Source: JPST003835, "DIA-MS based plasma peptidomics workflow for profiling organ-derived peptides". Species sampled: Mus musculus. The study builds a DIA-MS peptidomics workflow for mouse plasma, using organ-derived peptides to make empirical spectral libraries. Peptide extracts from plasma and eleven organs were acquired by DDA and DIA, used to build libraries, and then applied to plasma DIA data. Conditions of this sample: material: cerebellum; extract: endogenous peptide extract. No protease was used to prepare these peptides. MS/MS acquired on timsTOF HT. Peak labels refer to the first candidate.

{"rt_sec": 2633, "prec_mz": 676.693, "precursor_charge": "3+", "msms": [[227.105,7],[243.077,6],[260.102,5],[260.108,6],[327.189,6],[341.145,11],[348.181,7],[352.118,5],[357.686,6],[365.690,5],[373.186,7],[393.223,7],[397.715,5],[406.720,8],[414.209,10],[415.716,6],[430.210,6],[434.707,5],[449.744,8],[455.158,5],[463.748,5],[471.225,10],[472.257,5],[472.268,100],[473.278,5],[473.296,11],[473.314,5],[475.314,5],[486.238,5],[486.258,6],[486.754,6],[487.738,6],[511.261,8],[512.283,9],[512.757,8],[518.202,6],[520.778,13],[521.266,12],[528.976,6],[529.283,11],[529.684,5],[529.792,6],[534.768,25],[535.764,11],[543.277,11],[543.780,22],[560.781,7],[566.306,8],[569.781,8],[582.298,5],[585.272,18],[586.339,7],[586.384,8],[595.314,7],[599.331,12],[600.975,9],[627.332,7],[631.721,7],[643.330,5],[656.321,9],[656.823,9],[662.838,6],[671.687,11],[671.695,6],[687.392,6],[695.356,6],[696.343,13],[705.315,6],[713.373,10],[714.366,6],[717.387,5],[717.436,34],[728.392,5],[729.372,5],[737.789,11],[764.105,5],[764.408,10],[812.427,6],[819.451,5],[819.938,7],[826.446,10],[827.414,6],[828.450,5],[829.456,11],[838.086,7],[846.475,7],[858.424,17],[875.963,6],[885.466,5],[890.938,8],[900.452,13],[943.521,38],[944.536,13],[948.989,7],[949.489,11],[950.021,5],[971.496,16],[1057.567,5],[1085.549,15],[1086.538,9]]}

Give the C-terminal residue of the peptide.
L/I, leucine or isoleucine.

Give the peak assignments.
y4 473.314 | y5 +L 586.384 | y6 +M 717.436 | y7 +E 846.475 | y8 +P 943.521 | y8 2+ 472.268 | y9 +N 1057.567 | y9 2+ 529.283 | y13 2+ 764.408 | y14 2+ +K 828.450 | b2 +MQ 260.108 | b3 +L 373.186 | b6 +KPM 729.372 | b7 +E 858.424 | b8 +I 971.496 | b8 2+ 486.258 | b9 +N 1085.549 | b9 2+ 543.277 | b11 2+ +PE 656.321 | b16 2+ 948.989 | y7-NH3 829.456 | y8-NH3 2+ 463.748 | y9-NH3 2+ 520.778 | y14-H2O 2+ 819.451 | y14-NH3 2+ 819.938 | b2-NH3 243.077 | b9-NH3 2+ 534.768 | b15-NH3 2+ 890.938 | int(NPE) 341.145 | int(PMEI) 471.225 | int(KPME) 486.238 | int(PMEIN) 585.272 | b11 2+ isotope 656.823 | b16 2+ isotope 949.489

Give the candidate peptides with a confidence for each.
MQLKPMEINPEMLNKVL (near certain)

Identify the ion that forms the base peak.
m/z 472.268 is due to y8 2+, that is, the last 8 residues (PEMLNKVL), charge 2+.

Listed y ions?
y4, y5, y6, y7, y8, y9, y13 and y14.